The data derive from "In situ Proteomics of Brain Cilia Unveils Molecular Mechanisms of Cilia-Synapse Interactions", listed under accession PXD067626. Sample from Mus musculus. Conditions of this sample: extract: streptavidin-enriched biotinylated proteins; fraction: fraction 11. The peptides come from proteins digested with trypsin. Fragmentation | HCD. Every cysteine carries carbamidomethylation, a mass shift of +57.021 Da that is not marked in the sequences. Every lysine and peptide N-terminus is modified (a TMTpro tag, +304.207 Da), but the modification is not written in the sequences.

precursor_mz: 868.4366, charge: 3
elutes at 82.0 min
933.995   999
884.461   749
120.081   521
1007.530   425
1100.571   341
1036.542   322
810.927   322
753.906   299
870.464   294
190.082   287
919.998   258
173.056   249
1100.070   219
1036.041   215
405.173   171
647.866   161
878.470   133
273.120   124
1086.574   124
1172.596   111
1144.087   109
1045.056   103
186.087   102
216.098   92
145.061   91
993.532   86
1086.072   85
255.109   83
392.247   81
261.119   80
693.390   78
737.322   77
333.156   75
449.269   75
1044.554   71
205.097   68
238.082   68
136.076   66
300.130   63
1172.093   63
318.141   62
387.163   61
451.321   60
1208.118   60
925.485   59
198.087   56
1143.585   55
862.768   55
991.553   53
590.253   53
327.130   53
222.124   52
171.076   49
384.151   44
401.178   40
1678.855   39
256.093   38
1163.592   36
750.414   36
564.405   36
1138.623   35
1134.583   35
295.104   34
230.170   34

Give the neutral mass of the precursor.
It is 2602.288 Da, since (m/z − 1.00728) × 3 gives that value.

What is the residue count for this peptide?
A total of 22 residues.

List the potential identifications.
SGPFGQIFRPDNFVFGQSGAGN, confident

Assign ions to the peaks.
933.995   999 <b14²⁺>
884.461   749 <b13²⁺>
120.081   521 <imm(F)>
1007.530   425 <b15²⁺>
1100.571   341 <b17²⁺ 13C>
1036.542   322 <b16²⁺ 13C>
810.927   322 <b12²⁺>
753.906   299 <b11²⁺>
870.464   294 <?>
190.082   287 <y2>
919.998   258 <?>
173.056   249 <y2-NH3>
1100.070   219 <b17²⁺>
1036.041   215 <b16²⁺>
405.173   171 <y5>
647.866   161 <b9²⁺>
878.470   133 <b6>
273.120   124 <GQS internal>
1086.574   124 <?>
1172.596   111 <b19²⁺ 13C>
1144.087   109 <b18²⁺ 13C>
1045.056   103 <?>
186.087   102 <GQ internal>
216.098   92 <QS internal>
145.061   91 <SG internal>
993.532   86 <?>
1086.072   85 <?>
255.109   83 <GQS-H2O internal>
392.247   81 <b1>
261.119   80 <y3>
693.390   78 <b4>
737.322   77 <y8>
333.156   75 <FGQ internal>
449.269   75 <b2>
1044.554   71 <?>
205.097   68 <FG internal>
238.082   68 <?>
136.076   66 <?>
300.130   63 <y4-H2O>
1172.093   63 <b19²⁺>
318.141   62 <y4>
387.163   61 <y5-H2O>
451.321   60 <?>
1208.118   60 <?>
925.485   59 <b14-NH3²⁺>
198.087   56 <QS-H2O internal>
1143.585   55 <b18²⁺>
862.768   55 <precursor-NH3³⁺>
991.553   53 <b7>
590.253   53 <y7>
327.130   53 <PDN internal>
222.124   52 <?>
171.076   49 <?>
384.151   44 <?>
401.178   40 <?>
1678.855   39 <?>
256.093   38 <?>
1163.592   36 <b19-NH3²⁺>
750.414   36 <b5>
564.405   36 <?>
1138.623   35 <b8>
1134.583   35 <b18-H2O²⁺>
295.104   34 <?>
230.170   34 <?>